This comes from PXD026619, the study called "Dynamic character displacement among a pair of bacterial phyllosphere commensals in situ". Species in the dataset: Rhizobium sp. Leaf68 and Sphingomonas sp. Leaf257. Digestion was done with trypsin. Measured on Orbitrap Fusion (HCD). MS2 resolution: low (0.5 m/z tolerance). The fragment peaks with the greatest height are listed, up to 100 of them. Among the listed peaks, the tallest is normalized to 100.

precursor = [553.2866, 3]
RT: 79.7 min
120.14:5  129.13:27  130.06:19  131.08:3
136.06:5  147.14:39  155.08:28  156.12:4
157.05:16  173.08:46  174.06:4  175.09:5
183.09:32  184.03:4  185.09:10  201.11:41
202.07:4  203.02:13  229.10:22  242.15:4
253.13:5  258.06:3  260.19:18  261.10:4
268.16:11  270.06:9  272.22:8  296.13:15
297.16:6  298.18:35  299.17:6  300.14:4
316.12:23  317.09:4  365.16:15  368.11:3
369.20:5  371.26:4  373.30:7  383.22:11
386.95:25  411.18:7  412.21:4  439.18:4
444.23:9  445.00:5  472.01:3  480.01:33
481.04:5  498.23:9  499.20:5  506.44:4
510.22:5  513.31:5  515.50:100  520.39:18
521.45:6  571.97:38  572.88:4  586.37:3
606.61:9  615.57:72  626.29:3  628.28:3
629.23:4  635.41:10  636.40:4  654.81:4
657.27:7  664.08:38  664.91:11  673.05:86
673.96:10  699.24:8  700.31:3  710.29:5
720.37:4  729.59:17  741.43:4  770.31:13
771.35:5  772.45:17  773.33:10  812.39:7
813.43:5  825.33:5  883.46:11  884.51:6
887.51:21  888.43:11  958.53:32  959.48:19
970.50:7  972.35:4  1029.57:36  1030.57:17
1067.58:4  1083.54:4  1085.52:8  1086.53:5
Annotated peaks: 120.14 [F immonium]; 129.13 [y1-H2O]; 147.14 [y1]; 173.08 [a2]; 183.09 [b2-H2O]; 201.11 [b2]; 260.19 [y2]; 373.30 [y3]; 386.95 [y6²⁺]; 411.18 [b4-H2O]; 480.01 [y8²⁺]; 498.23 [b5-H2O]; 515.50 [y9²⁺]; 520.39 [y4]; 521.45 [y4 iso1]; 571.97 [y10²⁺]; 615.57 [y11²⁺]; 635.41 [y5]; 636.40 [y5 iso1]; 673.05 [y12²⁺]; 729.59 [y13²⁺]; 772.45 [y6]; 773.33 [y6 iso1]; 887.51 [y7]; 888.43 [y7 iso1]; 958.53 [y8]; 959.48 [y8 iso1]; 1029.57 [y9]; 1030.57 [y9 iso1]
Top hit: EALDSLAADHDFLLK
Conf.: confident
PTMs: none | Molecular formula: C74H116N18O25 | Theoretical neutral mass: 1656.8359 Da | Bond coverage: 13 of 14 | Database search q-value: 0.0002 | Observed mass: 1656.838 Da | Residues whose order the peaks leave open: E1-A2